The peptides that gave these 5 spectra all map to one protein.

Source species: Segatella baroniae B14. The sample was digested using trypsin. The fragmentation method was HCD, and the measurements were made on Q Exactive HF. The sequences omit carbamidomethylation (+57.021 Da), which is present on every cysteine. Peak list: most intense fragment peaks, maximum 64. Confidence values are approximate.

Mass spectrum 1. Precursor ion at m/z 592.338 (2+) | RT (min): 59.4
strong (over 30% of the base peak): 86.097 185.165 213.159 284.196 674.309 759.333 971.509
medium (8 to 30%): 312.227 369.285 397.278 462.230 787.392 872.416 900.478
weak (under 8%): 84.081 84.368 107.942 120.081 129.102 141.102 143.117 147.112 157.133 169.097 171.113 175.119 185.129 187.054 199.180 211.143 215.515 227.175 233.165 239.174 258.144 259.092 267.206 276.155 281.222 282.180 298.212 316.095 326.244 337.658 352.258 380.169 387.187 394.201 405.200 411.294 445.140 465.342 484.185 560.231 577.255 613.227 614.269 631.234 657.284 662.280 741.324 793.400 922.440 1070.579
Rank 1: IVALLPDTGER
Conf.: almost certain
Next best: none close
Peak annotations: L/I immonium at 86.10, VA-CO internal at 143.12, AL-CO internal at 157.13, VA internal at 171.11, y1 at 175.12, AL internal at 185.13, a2 at 185.17, LL-CO internal at 199.18, LP internal at 211.14, b2 at 213.16, LL internal at 227.18, b3 at 284.20, ALL internal at 298.21, y6++ at 337.66, a4 at 369.29, y7++ at 394.20, b4 at 397.28, y4 at 462.23, y5-NH3 at 560.23, y5 at 577.26, y6-NH3 at 657.28, y6 at 674.31, y7 at 787.39, y8 at 900.48, y9 at 971.51, y10 at 1070.58

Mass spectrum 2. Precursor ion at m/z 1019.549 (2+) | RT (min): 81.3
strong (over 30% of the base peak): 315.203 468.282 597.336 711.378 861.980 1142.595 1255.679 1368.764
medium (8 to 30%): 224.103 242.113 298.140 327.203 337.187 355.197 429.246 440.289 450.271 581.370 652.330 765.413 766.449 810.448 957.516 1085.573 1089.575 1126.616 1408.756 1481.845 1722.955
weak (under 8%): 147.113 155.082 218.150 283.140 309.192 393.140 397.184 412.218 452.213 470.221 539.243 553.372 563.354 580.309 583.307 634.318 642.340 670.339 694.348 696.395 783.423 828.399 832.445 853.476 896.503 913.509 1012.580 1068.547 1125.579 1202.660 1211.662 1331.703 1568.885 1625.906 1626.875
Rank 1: DSIPGSIILGQFVNPANPAK
Conf.: almost certain
Next best: none close
Peak annotations: y1 at 147.11, PG internal at 155.08, y2 at 218.15, PGS-H2O internal at 224.10, PGS internal at 242.11, NPA internal at 283.14, b3-H2O at 298.14, y3 at 315.20, SIPG internal at 355.20, NPAN internal at 397.18, y4-NH3 at 412.22, y4 at 429.25, b5-H2O at 452.21, PGSII internal at 468.28, b5 at 470.22, b6-H2O at 539.24, y6-NH3 at 580.31, PGSIIL internal at 581.37, y6 at 597.34, b7-H2O at 652.33, b7 at 670.34, y7-NH3 at 694.35, y7 at 711.38, b8-H2O at 765.41, b8 at 783.42, y8 at 810.45, y17++ at 861.98, b9 at 896.50, y9 at 957.52, y10-NH3 at 1068.55, y10 at 1085.57, y11-NH3 at 1125.58, y11 at 1142.60, y12 at 1255.68, y13 at 1368.76, y14 at 1481.85, y15 at 1568.89, y16 at 1625.91, y17 at 1722.96
Likely interfering peptide: LTYNDVEIGSITVNEELK/2 at m/z 1019.03, with y7 at 832.45, y10 at 1089.58, y11 at 1202.66, y12 at 1331.70

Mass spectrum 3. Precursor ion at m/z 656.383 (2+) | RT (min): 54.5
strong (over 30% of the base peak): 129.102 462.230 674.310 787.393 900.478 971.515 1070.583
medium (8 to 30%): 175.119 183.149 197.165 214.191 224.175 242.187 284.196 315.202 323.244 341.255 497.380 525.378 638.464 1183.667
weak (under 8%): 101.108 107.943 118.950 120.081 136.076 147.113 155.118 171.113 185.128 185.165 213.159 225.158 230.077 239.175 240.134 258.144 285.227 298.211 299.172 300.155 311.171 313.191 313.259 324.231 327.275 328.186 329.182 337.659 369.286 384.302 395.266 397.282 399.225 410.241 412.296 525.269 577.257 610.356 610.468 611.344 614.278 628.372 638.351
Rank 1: KIVALLPDTGER
Conf.: almost certain
Next best: none close
Peak annotations: a1 at 101.11, VA internal at 171.11, y1 at 175.12, AL internal at 185.13, IV-CO internal at 185.17, IV internal at 213.16, a2 at 214.19, b2-H2O at 224.18, b2-NH3 at 225.16, b2 at 242.19, IVA internal at 284.20, ALL internal at 298.21, a3 at 313.26, b3-H2O at 323.24, b3-NH3 at 324.23, y6++ at 337.66, b3 at 341.26, b4-NH3 at 395.27, IVAL internal at 397.28, b4 at 412.30, y4 at 462.23, a5 at 497.38, b5 at 525.38, y5 at 577.26, a6 at 610.47, b6 at 638.46, y6 at 674.31, y7 at 787.39, y8 at 900.48, y9 at 971.52, y10 at 1070.58, y11 at 1183.67

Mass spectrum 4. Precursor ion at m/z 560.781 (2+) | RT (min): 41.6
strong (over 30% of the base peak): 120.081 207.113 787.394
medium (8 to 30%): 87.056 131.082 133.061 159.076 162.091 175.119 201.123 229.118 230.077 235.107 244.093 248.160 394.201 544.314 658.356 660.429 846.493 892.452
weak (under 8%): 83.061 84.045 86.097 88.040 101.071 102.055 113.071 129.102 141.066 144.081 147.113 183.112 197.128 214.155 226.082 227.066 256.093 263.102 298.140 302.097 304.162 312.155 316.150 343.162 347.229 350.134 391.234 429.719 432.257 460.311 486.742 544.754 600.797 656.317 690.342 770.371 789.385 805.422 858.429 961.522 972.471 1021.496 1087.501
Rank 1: VESFNPGGSVK
Conf.: highly likely
Next best: none close
Peak annotations: E-H2O immonium at 84.05, N immonium at 87.06, E immonium at 102.06, F immonium at 120.08, y1-H2O at 129.10, y1 at 147.11, a2 at 201.12, b2 at 229.12, b3-H2O at 298.14, b3 at 316.15, y6 at 544.31, y7 at 658.36, y8 at 805.42, y9 at 892.45, y10 at 1021.50
Likely interfering peptide: ASDGEVTLVTK/2 at m/z 560.30, with b2 at 159.08, y2 at 248.16, y3 at 347.23, y4 at 460.31, y6 at 660.43, y8 at 846.49, y9 at 961.52

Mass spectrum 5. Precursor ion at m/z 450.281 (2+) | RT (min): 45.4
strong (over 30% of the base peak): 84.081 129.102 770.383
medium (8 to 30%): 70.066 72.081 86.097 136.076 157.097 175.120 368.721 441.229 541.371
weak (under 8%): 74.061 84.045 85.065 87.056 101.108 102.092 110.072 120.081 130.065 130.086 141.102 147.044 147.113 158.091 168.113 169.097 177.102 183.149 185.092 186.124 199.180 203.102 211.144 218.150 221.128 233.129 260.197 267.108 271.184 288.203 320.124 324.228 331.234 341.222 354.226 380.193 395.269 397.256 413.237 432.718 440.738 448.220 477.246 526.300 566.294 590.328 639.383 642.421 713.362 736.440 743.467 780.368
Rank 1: GVTTPIIAK
Conf.: almost certain
Next best: none close
Peak annotations: P immonium at 70.07, V immonium at 72.08, T immonium at 74.06, K-NH3 immonium at 84.08, L/I immonium at 86.10, K immonium at 101.11, a2 at 129.10, y1-NH3 at 130.09, y1 at 147.11, b2 at 157.10, y2 at 218.15, PII internal at 324.23, y3 at 331.23, TTPI internal at 413.24, y5 at 541.37, y6 at 642.42, y7 at 743.47
Likely interfering peptide: KGFDYLR/2 at m/z 449.74, with y1 at 175.12, b2 at 186.12, y2 at 288.20, b4 at 448.22, y4 at 566.29, y5 at 713.36, y6 at 770.38

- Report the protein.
  Cysteine synthase (cysK, D8DV72).

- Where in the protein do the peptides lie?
  GVTTPIIAK (28-36), VESFNPGGSVK (37-47), DSIPGSIILGQFVNPANPAK (137-156), KIVALLPDTGER (290-301), IVALLPDTGER (291-301).

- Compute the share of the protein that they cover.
  The coverage comes to 52 of 315 residues, or 17%.